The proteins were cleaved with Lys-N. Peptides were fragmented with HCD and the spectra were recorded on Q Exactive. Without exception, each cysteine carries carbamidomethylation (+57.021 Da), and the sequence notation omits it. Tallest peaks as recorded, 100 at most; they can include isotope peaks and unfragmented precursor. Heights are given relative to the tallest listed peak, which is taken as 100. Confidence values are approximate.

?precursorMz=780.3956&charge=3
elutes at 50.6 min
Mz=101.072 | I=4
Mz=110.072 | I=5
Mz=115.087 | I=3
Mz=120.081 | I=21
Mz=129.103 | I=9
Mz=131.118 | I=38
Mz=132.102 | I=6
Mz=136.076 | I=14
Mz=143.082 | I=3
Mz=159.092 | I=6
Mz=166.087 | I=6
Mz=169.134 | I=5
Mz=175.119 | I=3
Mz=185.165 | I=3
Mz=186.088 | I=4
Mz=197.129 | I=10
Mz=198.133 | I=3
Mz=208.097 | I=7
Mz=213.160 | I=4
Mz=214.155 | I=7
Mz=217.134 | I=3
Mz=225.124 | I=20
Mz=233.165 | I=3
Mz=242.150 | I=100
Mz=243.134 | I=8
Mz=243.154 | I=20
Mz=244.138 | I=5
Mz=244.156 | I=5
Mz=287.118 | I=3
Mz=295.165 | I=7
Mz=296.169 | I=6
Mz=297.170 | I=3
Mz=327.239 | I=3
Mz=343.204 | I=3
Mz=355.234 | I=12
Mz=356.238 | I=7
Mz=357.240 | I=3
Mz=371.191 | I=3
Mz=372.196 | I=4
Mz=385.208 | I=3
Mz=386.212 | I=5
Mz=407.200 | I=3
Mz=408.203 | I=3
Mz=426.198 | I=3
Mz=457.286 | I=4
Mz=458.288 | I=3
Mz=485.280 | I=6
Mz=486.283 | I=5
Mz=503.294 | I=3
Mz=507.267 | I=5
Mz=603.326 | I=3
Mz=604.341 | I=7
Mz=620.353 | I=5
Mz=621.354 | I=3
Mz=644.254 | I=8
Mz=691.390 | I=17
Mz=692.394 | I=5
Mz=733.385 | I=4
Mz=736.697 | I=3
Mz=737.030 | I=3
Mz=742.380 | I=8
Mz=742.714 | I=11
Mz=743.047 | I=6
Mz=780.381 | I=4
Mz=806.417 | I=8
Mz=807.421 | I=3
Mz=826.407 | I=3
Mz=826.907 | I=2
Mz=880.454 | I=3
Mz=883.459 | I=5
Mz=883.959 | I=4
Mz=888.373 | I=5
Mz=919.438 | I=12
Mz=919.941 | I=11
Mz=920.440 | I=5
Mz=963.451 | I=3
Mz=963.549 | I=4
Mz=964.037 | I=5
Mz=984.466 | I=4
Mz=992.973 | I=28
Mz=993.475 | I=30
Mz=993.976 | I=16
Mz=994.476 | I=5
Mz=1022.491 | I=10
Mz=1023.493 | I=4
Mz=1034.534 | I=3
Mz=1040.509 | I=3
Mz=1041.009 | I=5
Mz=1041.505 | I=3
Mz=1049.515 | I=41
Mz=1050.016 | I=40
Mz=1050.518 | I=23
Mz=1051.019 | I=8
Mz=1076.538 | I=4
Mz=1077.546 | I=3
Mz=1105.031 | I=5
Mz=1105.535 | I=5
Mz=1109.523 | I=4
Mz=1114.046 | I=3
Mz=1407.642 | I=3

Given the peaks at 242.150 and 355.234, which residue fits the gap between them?
The residue mass of leucine or isoleucine (L/I) is 113.084, which matches the gap of 113.084.

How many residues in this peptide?
The peptide has 21 residues.

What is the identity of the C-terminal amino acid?
The residue is phenylalanine (F).

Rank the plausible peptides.
LQIFGERLTGSDSEDALRNAF
Confidence: 99%

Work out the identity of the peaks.
- 101.072: imm. Q
- 120.081: imm. F
- 166.087: y1
- 186.088: NA internal
- 214.155: a2
- 225.124: b2-NH3
- 242.150: b2
- 243.154: b2 isotope
- 244.156: b2 2nd isotope
- 327.239: a3
- 355.234: b3
- 485.280: b4-NH3
- 507.267: y4
- 603.326: y5-NH3
- 620.353: y5
- 621.354: y5 isotope
- 691.390: y6
- 692.394: y6 isotope
- 806.417: y7
- 807.421: y7 isotope
- 826.407: y15 2+
- 826.907: y15 2+ isotope
- 919.438: y17 2+
- 919.941: y17 2+ isotope
- 920.440: y17 2+ 2nd isotope
- 984.466: y18-NH3 2+
- 992.973: y18 2+
- 993.475: y18 2+ isotope
- 993.976: y18 2+ 2nd isotope
- 994.476: y18 2+ 3rd isotope
- 1022.491: y9
- 1023.493: y9 isotope
- 1040.509: y19-H2O 2+
- 1041.009: y19-NH3 2+
- 1041.505: y19-NH3 2+ isotope
- 1049.515: y19 2+
- 1050.016: y19 2+ isotope
- 1050.518: y19 2+ 2nd isotope
- 1051.019: y19 2+ 3rd isotope
- 1105.031: y20-NH3 2+
- 1105.535: y20-NH3 2+ isotope

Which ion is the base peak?
That peak, m/z 242.150, is b2: the first 2 residues (LQ), charge 1+.

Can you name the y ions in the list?
y1, y4, y5, y6, y7, y9, y15, y17, y18 and y19.

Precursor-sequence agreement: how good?
Error in ppm: +4.1 (calculated m/z 780.3924).